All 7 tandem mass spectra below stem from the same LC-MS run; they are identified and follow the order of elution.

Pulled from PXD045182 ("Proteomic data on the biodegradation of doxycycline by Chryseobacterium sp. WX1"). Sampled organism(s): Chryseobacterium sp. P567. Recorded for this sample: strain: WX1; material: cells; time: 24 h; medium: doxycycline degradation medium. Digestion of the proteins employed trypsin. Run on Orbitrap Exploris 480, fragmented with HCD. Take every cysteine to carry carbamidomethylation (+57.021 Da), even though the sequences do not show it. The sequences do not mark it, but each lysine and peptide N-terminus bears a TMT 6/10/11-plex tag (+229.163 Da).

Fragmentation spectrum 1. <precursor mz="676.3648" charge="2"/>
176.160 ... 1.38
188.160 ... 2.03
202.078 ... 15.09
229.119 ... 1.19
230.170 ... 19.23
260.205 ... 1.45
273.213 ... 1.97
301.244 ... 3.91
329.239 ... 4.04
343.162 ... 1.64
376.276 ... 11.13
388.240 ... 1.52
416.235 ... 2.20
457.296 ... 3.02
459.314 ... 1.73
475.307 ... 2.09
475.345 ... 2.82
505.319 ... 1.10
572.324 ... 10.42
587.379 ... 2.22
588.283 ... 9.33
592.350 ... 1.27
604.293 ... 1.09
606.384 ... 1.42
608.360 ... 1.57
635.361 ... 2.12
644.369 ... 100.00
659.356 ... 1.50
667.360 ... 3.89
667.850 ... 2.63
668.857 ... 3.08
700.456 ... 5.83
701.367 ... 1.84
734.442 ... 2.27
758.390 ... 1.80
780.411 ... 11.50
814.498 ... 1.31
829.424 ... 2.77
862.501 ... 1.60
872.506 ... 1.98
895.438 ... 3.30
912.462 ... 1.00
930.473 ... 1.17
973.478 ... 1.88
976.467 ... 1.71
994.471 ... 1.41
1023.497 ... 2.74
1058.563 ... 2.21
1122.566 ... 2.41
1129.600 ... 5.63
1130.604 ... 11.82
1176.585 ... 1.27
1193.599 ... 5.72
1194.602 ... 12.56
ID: GEGDLGAM(+15.99)K
Posterior probability: 90%
Other candidates: -
Monoisotopic mass: 1350.7219 Da
Peak annotations: cleaved tag at 230.17 | y1 at 376.28 | a2 at 388.24 | b2 at 416.24 | y2-CH4SO at 459.31 | b4 at 588.28 | precursor-CH4SO 2+ at 644.37 | precursor-H2O 2+ at 667.36 | precursor-NH3 2+ at 667.85 | y5-CH4SO at 700.46 | b5 at 701.37 | b6 at 758.39 | b7 at 829.42 | y7-CH4SO at 872.51 | b8-CH4SO at 912.46 | b8 at 976.47

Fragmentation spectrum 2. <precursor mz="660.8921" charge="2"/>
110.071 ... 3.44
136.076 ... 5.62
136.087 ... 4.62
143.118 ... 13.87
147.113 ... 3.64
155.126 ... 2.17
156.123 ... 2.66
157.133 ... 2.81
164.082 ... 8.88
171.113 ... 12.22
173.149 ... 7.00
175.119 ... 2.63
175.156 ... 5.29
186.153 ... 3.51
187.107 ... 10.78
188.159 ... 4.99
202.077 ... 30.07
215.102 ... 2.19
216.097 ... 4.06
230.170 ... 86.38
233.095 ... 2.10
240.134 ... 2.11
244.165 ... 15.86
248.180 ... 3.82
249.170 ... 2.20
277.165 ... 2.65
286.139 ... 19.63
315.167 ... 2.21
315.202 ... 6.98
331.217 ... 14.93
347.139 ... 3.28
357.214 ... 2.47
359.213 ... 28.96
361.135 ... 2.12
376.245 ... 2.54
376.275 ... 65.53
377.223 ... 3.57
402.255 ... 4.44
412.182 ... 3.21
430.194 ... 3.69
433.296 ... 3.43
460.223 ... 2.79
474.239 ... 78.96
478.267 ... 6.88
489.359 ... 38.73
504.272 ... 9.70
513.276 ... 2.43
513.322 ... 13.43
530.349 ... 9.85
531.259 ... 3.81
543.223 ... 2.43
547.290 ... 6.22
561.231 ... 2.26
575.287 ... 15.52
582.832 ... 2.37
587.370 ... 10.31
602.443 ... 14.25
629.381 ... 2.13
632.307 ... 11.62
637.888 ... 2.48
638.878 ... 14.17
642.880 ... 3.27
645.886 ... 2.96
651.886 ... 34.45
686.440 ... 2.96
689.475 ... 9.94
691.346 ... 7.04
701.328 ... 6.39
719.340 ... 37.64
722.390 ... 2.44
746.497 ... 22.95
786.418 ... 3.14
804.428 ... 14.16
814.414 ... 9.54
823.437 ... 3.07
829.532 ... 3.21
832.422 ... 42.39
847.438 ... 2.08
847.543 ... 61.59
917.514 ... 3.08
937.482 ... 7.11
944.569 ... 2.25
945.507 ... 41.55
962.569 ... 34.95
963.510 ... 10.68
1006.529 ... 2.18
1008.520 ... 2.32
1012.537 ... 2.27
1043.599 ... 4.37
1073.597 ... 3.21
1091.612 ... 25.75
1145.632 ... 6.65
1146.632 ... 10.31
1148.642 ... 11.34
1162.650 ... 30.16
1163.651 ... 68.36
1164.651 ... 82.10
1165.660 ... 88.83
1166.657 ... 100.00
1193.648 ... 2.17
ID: EDTGSILK
Posterior probability: 99%
Other candidates: -
Monoisotopic mass: 1319.7702 Da
Peak annotations: cleaved tag at 230.17 | a1 at 331.22 | b1 at 359.21 | internal DTGS at 361.14 | y1 at 376.28 | b2 at 474.24 | y2 at 489.36 | a3 at 547.29 | b3 at 575.29 | y3 at 602.44 | b4 at 632.31 | precursor-H2O 2+ at 651.89 | y4 at 689.48 | a5 at 691.35 | b5-H2O at 701.33 | b5 at 719.34 | y5 at 746.50 | a6 at 804.43 | b6-H2O at 814.41 | y6-H2O at 829.53 | b6 at 832.42 | y6 at 847.54 | a7 at 917.51 | b7 at 945.51 | y7 at 962.57

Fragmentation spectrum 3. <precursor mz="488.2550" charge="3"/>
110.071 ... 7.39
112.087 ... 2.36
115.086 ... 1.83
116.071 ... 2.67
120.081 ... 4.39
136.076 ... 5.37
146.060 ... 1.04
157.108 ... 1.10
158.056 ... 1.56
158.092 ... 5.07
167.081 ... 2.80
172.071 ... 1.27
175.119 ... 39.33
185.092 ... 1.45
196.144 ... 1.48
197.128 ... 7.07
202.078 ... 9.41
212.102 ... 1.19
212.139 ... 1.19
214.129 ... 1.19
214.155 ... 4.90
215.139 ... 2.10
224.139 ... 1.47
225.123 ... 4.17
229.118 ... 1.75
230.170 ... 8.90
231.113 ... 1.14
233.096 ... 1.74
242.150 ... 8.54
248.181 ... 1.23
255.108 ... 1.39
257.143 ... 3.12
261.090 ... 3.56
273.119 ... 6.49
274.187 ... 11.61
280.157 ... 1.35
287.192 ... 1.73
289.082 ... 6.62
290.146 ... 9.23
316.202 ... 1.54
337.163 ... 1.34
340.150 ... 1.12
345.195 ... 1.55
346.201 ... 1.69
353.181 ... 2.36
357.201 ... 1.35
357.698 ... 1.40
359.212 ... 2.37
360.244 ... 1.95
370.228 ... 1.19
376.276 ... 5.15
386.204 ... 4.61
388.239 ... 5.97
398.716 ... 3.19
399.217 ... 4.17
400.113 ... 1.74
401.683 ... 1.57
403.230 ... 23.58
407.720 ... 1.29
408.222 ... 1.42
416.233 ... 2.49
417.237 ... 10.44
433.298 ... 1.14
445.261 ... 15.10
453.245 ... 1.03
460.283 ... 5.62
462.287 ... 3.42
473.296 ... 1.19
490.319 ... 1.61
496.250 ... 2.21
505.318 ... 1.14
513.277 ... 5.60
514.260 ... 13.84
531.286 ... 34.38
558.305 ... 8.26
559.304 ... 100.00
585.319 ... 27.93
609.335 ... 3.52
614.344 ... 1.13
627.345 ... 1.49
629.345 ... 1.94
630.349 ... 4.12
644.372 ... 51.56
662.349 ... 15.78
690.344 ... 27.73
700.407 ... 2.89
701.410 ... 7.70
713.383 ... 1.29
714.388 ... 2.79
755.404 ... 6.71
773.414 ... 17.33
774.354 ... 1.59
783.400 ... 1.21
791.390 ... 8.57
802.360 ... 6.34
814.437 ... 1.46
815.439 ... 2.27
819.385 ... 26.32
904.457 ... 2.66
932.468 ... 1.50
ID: GTGNMELQLDR
Posterior probability: 99%
Other candidates: -
Monoisotopic mass: 1461.7449 Da
Peak annotations: imm R-NH3 at 112.09 | y1-H2O at 157.11 | y1-NH3 at 158.09 | internal GN at 172.07 | y1 at 175.12 | internal LQ-CO at 214.16 | internal LD at 229.12 | cleaved tag at 230.17 | internal ME-CO at 233.10 | internal LQ at 242.15 | y4-H2O 2+ at 257.14 | internal ME at 261.09 | y2-NH3 at 273.12 | b1 at 287.19 | y2 at 290.15 | a2 at 360.24 | b2-H2O at 370.23 | y3-NH3 at 386.20 | b2 at 388.24 | y3 at 403.23 | b3 at 445.26 | y4-H2O at 513.28 | y4-NH3 at 514.26 | y4 at 531.29 | b4 at 559.30 | y5-NH3 at 627.35 | y5 at 644.37 | a5 at 662.35 | b5 at 690.34 | y6-H2O at 755.40 | y6 at 773.41 | a6 at 791.39 | b6-NH3 at 802.36 | b6 at 819.39 | y7 at 904.46 | b7 at 932.47

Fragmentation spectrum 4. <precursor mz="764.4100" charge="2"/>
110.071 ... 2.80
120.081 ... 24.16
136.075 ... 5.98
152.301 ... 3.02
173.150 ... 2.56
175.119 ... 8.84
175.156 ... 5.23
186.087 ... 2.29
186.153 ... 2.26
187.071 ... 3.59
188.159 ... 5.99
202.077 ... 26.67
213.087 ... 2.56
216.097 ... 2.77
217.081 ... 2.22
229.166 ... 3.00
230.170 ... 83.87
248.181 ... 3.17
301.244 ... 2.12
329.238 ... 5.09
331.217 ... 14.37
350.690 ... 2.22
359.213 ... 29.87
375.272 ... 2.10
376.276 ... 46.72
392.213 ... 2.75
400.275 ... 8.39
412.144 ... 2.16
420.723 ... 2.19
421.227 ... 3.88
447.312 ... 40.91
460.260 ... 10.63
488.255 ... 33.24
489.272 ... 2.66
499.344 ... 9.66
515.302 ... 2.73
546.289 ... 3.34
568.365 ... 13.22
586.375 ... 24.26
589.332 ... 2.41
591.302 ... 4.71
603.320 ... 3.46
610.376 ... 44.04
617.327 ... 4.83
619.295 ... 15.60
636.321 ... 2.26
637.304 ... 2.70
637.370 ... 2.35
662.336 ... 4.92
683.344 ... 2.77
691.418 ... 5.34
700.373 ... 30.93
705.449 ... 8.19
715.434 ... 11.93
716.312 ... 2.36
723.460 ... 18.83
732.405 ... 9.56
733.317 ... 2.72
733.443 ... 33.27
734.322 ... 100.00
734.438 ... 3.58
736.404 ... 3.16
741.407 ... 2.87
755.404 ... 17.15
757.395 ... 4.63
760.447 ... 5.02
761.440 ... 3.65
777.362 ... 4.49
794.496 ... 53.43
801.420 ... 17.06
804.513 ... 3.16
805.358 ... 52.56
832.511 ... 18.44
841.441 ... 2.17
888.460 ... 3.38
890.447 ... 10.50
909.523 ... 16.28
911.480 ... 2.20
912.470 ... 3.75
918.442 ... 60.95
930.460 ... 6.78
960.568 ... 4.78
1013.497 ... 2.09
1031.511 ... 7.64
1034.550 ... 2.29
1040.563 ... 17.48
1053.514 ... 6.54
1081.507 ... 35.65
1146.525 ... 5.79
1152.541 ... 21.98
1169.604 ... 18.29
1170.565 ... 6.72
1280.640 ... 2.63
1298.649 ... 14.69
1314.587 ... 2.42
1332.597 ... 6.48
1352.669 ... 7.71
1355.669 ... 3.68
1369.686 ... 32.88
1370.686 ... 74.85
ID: EEMDALYAK
Posterior probability: 99%
Other candidates: -
Monoisotopic mass: 1526.8056 Da
Peak annotations: imm Y at 136.08 | internal DA at 187.07 | cleaved tag at 230.17 | a1 at 331.22 | b1 at 359.21 | y1 at 376.28 | y2 at 447.31 | a2 at 460.26 | b2 at 488.26 | a3 at 591.30 | y3 at 610.38 | b3 at 619.30 | y4-H2O at 705.45 | b4-H2O at 716.31 | y4 at 723.46 | b4 at 734.32 | precursor-H2O 2+ at 755.40 | a5 at 777.36 | y5 at 794.50 | b5 at 805.36 | a6 at 890.45 | y6 at 909.52 | b6 at 918.44 | y7 at 1040.56 | a7 at 1053.51 | b7 at 1081.51 | b8 at 1152.54 | y8 at 1169.60

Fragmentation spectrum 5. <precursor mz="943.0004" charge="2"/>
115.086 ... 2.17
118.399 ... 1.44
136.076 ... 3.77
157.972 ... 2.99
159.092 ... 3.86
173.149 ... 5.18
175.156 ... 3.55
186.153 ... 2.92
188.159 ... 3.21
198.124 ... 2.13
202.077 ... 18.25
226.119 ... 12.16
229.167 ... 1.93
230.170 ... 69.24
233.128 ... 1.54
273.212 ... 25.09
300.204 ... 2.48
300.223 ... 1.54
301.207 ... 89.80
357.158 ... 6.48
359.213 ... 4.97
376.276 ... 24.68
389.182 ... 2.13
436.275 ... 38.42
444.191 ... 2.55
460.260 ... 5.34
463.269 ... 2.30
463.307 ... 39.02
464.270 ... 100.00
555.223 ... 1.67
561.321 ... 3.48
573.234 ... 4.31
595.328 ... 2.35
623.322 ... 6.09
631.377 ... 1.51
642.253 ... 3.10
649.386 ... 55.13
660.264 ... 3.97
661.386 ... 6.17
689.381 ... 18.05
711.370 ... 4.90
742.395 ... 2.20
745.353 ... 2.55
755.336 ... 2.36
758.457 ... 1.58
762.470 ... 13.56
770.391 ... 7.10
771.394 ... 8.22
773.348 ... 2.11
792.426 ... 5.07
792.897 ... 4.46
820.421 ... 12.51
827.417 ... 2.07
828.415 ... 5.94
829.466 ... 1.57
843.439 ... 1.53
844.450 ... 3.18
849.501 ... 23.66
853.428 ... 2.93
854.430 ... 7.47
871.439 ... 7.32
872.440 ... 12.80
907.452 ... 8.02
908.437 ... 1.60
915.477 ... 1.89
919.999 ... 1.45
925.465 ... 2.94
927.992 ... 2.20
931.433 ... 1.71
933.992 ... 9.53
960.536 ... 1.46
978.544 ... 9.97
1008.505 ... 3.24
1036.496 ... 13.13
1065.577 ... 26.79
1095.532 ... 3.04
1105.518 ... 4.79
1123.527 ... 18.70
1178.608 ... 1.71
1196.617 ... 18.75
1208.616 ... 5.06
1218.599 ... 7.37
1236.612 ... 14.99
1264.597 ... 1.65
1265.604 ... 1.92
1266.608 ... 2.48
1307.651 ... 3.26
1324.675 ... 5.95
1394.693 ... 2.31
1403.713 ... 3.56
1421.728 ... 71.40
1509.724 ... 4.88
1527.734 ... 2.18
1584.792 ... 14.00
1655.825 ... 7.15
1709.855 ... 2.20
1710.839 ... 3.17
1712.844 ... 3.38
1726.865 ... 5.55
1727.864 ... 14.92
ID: AYPQMSESIWSK
Posterior probability: 99%
Other candidates: -
Monoisotopic mass: 1883.9857 Da
Peak annotations: imm Y at 136.08 | imm W at 159.09 | internal PQ-CO at 198.12 | internal PQ at 226.12 | cleaved tag at 230.17 | a1 at 273.21 | b1 at 301.21 | internal PQM at 357.16 | y1 at 376.28 | internal YPQ at 389.18 | a2 at 436.28 | internal PQMS at 444.19 | y2 at 463.31 | b2 at 464.27 | b3 at 561.32 | internal PQMSE at 573.23 | y3-H2O at 631.38 | y3 at 649.39 | internal PQMSES at 660.26 | a4 at 661.39 | b4 at 689.38 | y10 2+ at 711.37 | y4 at 762.47 | a5 at 792.43 | y11 2+ at 792.90 | b5 at 820.42 | y5 at 849.50 | b6 at 907.45 | precursor-H2O 2+ at 933.99 | y6-H2O at 960.54 | y6 at 978.54 | a7 at 1008.51 | b7 at 1036.50 | y7 at 1065.58 | a8 at 1095.53 | b8-H2O at 1105.52 | b8 at 1123.53 | y8-H2O at 1178.61 | y8 at 1196.62 | a9 at 1208.62 | b9-H2O at 1218.60 | b9 at 1236.61 | y9-NH3 at 1307.65 | y9 at 1324.68 | y10-H2O at 1403.71 | y10 at 1421.73 | b11 at 1509.72 | y11 at 1584.79

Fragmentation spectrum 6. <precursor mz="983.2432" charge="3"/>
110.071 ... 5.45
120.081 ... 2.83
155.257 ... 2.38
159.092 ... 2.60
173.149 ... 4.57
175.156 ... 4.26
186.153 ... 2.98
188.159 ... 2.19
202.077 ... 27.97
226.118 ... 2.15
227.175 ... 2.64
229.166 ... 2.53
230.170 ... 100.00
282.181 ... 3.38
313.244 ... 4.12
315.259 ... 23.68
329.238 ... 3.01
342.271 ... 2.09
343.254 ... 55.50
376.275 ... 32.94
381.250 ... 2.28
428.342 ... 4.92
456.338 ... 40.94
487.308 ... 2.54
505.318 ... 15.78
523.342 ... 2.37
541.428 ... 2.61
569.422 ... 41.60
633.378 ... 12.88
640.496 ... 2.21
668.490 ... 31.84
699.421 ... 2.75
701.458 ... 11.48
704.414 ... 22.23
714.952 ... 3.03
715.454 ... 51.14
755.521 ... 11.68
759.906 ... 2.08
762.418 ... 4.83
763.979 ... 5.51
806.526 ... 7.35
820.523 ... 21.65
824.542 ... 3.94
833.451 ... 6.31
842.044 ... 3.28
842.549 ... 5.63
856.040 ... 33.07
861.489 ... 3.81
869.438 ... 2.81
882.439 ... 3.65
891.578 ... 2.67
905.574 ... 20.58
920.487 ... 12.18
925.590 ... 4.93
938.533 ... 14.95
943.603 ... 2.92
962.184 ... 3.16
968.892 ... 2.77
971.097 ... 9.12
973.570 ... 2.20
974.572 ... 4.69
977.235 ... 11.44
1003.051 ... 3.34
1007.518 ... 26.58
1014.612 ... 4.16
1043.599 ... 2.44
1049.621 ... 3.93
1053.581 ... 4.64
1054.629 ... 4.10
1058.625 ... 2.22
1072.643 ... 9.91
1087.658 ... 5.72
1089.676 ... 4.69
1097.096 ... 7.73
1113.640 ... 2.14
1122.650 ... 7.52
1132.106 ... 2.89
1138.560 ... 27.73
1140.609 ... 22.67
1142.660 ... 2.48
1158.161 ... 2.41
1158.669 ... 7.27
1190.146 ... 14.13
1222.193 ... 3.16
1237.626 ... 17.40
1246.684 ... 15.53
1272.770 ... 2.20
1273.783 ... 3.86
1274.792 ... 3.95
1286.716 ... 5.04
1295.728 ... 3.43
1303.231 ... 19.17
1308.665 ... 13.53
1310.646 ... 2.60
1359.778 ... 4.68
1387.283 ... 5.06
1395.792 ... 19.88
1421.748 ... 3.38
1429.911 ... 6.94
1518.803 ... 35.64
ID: IILVSSTEKPLAVMSSEAQEK
Posterior probability: 90%
Other candidates: -
Monoisotopic mass: 2946.6920 Da
Peak annotations: internal IL at 227.18 | cleaved tag at 230.17 | internal PLA at 282.18 | a1 at 315.26 | b1 at 343.25 | y1 at 376.28 | internal PLAV at 381.25 | a2 at 428.34 | b2 at 456.34 | y2-H2O at 487.31 | y2 at 505.32 | a3 at 541.43 | b3 at 569.42 | y3 at 633.38 | a4 at 640.50 | b4 at 668.49 | y4 at 704.41 | b9 2+ at 715.45 | b5 at 755.52 | y12 2+ at 759.91 | b10 2+ at 763.98 | b11 2+ at 820.52 | b6-H2O at 824.54 | y5 at 833.45 | b6 at 842.55 | b12 2+ at 856.04 | b13 2+ at 905.57 | y6 at 920.49 | b7-H2O at 925.59 | y13 2+ at 938.53 | b7 at 943.60 | b14 2+ at 971.10 | precursor-H2O 3+ at 977.24 | y14 2+ at 1003.05 | y7 at 1007.52 | b15 2+ at 1014.61 | b16-NH3 2+ at 1049.62 | y15 2+ at 1053.58 | b8-H2O at 1054.63 | b8 at 1072.64 | y16 2+ at 1097.10 | b17-H2O 2+ at 1113.64 | b17 2+ at 1122.65 | y17-NH3 2+ at 1132.11 | y8 at 1138.56 | y17 2+ at 1140.61 | b18 2+ at 1158.16 | y18 2+ at 1190.15 | b19 2+ at 1222.19 | y9 at 1237.63 | y19 2+ at 1246.68 | b20 2+ at 1286.72 | y20 2+ at 1303.23 | y10 at 1308.67 | y11 at 1421.75 | b9 at 1429.91 | y12 at 1518.80

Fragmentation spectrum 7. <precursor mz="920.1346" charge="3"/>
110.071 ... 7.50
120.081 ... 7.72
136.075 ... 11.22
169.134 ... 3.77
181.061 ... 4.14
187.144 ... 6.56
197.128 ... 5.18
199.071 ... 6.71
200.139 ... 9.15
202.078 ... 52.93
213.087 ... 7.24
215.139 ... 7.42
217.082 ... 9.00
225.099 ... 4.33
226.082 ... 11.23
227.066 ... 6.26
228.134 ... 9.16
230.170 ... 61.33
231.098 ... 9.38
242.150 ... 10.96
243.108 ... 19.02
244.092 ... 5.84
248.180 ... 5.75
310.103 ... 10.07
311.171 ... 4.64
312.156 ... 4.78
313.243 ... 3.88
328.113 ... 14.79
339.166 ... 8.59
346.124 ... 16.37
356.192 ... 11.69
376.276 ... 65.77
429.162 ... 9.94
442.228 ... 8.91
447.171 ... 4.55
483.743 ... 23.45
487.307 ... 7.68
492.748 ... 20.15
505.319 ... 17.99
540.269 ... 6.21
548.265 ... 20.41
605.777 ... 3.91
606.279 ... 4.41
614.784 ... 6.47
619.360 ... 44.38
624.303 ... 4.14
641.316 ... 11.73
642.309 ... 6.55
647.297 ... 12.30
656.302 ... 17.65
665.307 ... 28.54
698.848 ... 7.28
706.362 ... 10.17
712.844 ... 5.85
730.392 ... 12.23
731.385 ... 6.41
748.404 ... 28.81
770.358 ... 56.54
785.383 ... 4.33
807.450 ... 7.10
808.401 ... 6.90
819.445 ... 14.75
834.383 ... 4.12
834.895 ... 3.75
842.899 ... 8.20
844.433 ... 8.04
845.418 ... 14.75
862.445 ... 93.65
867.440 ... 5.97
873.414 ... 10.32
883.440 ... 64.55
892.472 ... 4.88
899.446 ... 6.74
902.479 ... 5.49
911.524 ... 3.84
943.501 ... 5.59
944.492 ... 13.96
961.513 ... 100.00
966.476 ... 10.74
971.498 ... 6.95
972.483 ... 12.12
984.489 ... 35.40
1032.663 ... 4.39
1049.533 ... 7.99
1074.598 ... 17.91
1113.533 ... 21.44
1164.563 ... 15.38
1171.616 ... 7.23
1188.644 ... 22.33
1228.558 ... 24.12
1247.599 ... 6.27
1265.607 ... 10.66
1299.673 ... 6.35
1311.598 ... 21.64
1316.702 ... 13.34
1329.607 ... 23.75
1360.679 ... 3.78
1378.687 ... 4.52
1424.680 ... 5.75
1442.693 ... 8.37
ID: M(+15.99)YTELTEDTLQNIVNENEK
Posterior probability: 99%
Other candidates: -
Monoisotopic mass: 2757.3784 Da
Peak annotations: imm Y at 136.08 | internal LT-CO at 187.14 | internal LT-H2O at 197.13 | internal DT-H2O at 199.07 | internal NI-CO at 200.14 | internal TE-H2O at 213.09 | internal LT at 215.14 | internal DT at 217.08 | internal NE-H2O at 226.08 | internal NI at 228.13 | cleaved tag at 230.17 | internal TE at 231.10 | internal LQ at 242.15 | internal QN at 243.11 | internal NE at 244.09 | internal TED-H2O at 328.11 | internal TED at 346.12 | internal LQN at 356.19 | y1 at 376.28 | internal TEDT at 447.17 | y2-H2O at 487.31 | y2 at 505.32 | b2 at 540.27 | y3 at 619.36 | b3 at 641.32 | b4-CH4SO at 706.36 | y4-H2O at 730.39 | y4 at 748.40 | b4 at 770.36 | b5-CH4SO at 819.45 | y5-H2O at 844.43 | y5-NH3 at 845.42 | y5 at 862.45 | b5 at 883.44 | y6-H2O at 943.50 | y6-NH3 at 944.49 | y6 at 961.51 | b6-H2O at 966.48 | b6 at 984.49 | b7-CH4SO at 1049.53 | y7 at 1074.60 | b7 at 1113.53 | b8-CH4SO at 1164.56 | y8-NH3 at 1171.62 | y8 at 1188.64 | b8 at 1228.56 | b9-CH4SO at 1265.61 | y9-NH3 at 1299.67 | b9-H2O at 1311.60 | y9 at 1316.70 | b9 at 1329.61 | b10-CH4SO at 1378.69 | b10-H2O at 1424.68 | b10 at 1442.69